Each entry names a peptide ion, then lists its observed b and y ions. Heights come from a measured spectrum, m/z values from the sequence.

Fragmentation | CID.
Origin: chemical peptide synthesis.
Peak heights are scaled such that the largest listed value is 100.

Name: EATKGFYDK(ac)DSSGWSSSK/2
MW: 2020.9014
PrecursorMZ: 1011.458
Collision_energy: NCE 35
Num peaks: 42
321.177 5 y3
408.209 15 y4
430.230 4 b4
470.704 5 y9²⁺
487.251 5 b5
555.757 3 y10²⁺
594.288 7 y5
599.275 1 b10²⁺
613.270 5 y11²⁺
634.320 14 b6
642.791 4 b11²⁺
651.310 14 y6
686.307 1 b12²⁺
694.802 6 y12²⁺
714.818 1 b13²⁺
738.342 15 y7
768.336 4 y13²⁺
797.383 13 b7
807.857 8 b14²⁺
825.374 100 y8
851.373 7 b15²⁺
860.894 52 y15²⁺
911.418 58 y16²⁺
912.410 57 b8
938.405 6 b17²⁺
940.401 32 y9
946.937 52 y17²⁺
1082.515 10 b9
1110.506 89 y10
1197.542 44 b10
1225.533 46 y11
1284.574 4 b11
1371.606 9 b12
1388.596 42 y12
1428.628 5 b13
1535.665 19 y13
1592.686 61 y14
1614.707 13 b14
1701.739 4 b15
1720.781 2 y15
1788.771 2 b16
1875.803 2 b17

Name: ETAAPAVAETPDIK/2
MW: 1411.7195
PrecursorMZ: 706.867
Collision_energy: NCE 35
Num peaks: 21
260.197 4 y2
302.135 4 b3
373.172 13 b4
472.277 17 y4
520.785 33 y10²⁺
541.262 2 b6
556.303 9 y11²⁺
573.324 13 y5
591.822 2 y12²⁺
640.330 10 b7
642.346 4 y13²⁺
773.404 55 y7
840.410 5 b9
872.472 14 y8
941.457 9 b10
943.509 4 y9
1040.562 100 y10
1111.599 6 y11
1153.537 2 b12
1182.636 5 y12
1266.621 5 b13

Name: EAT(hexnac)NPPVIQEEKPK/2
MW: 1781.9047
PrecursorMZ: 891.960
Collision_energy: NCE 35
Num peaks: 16
372.261 8 y3
501.303 8 y4
505.214 1 b3
534.308 1 y9²⁺
582.835 47 y10²⁺
630.346 5 y5
639.856 22 y11²⁺
758.404 12 y6
827.438 7 y13²⁺
871.488 16 y7
1067.609 16 y9
1164.662 100 y10
1278.705 10 y11
1282.616 2 b10
1539.754 4 b12
1582.832 2 y12

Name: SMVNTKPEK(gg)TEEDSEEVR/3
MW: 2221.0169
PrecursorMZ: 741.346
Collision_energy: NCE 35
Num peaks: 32
219.080 6 b2
274.187 10 y2
310.156 1 y5²⁺
318.148 6 b3
403.230 5 y3
432.191 3 b4
532.273 5 y4
533.239 9 b5
547.236 3 y9²⁺
565.287 3 b9²⁺
615.811 3 b10²⁺
619.305 22 y5
661.334 4 b6
680.332 11 b11²⁺
732.826 5 y11²⁺
734.332 13 y6
781.352 35 y12²⁺
802.367 10 b13²⁺
845.400 27 y13²⁺
863.374 32 y7
887.429 12 b8
895.924 16 y14²⁺
910.404 3 b15²⁺
952.945 54 y15²⁺
974.926 15 b16²⁺
992.417 17 y8
1002.479 100 y16²⁺
1024.460 7 b17²⁺
1093.464 11 y9
1129.567 2 b9
1335.602 2 y10
1561.698 3 y12

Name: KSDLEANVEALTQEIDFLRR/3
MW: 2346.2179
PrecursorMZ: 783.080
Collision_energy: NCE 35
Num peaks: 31
296.190 14 y4²⁺
331.220 2 y2
410.245 3 y6²⁺
444.245 1 b4
538.796 2 y8²⁺
573.288 4 b5
589.320 2 y9²⁺
591.373 8 y4
644.325 3 b6
645.862 2 y10²⁺
681.380 10 y11²⁺
700.357 1 b13²⁺
706.399 1 y5
745.902 11 y12²⁺
758.368 2 b7
764.878 3 b14²⁺
795.436 3 y13²⁺
819.484 1 y6
852.457 15 y14²⁺
857.436 2 b8
878.934 2 b16²⁺
887.976 42 y15²⁺
952.497 42 y16²⁺
986.479 2 b9
1009.039 37 y17²⁺
1057.516 5 b10
1066.553 44 y18²⁺
1087.060 4 b19²⁺
1110.069 100 y19²⁺
1170.600 1 b11
1756.860 3 b16

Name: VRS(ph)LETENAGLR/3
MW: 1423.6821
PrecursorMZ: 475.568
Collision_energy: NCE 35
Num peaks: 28
173.116 4 y3²⁺
175.119 14 y1
208.634 1 y4²⁺
265.656 15 y5²⁺
268.633 5 b4²⁺
288.203 10 y2
330.177 21 y6²⁺
333.155 12 b5²⁺
345.224 84 y3
380.701 44 y7²⁺
383.678 14 b6²⁺
416.262 40 y4
423.175 6 b3
445.222 10 y8²⁺
448.200 100 b7²⁺
501.764 3 y9²⁺
505.221 18 b8²⁺
530.305 80 y5
536.259 2 b4
540.740 72 b9²⁺
569.250 4 b10²⁺
625.792 3 b11²⁺
659.347 15 y6
663.314 2 y11²⁺
665.302 37 b5
760.395 8 y7
766.349 7 b6
895.392 7 b7